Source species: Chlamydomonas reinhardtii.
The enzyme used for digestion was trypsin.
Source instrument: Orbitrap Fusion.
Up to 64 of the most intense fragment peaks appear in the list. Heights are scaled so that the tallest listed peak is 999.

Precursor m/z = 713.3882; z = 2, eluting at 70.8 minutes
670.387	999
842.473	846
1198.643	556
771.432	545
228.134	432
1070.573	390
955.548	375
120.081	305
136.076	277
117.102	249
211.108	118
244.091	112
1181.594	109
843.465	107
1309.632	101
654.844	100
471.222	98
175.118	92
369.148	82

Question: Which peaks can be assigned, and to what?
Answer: y1 175.12, y6 670.39, y7 771.43, y8 842.47, y9 955.55, y10 1070.57, y11 1198.64, b2 228.13, b4 471.22, y12-18^2 654.84, b2-17 211.11, int(QD) 244.09

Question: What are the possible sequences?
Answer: VQQDLATPGVLER (prob. 99%)

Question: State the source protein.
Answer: Glutathione synthetase (CHLRE_17g708800v5, A0A2K3CPI0), residues 321 to 333.

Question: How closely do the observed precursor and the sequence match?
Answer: A theoretical m/z of 713.3884 puts the error at -0.3 ppm.

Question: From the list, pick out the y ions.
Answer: y1, y6, y7, y8, y9, y10 and y11.

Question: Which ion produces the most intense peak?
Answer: Peak m/z 670.387 -> y6: the last 6 residues (PGVLER), charge 1+.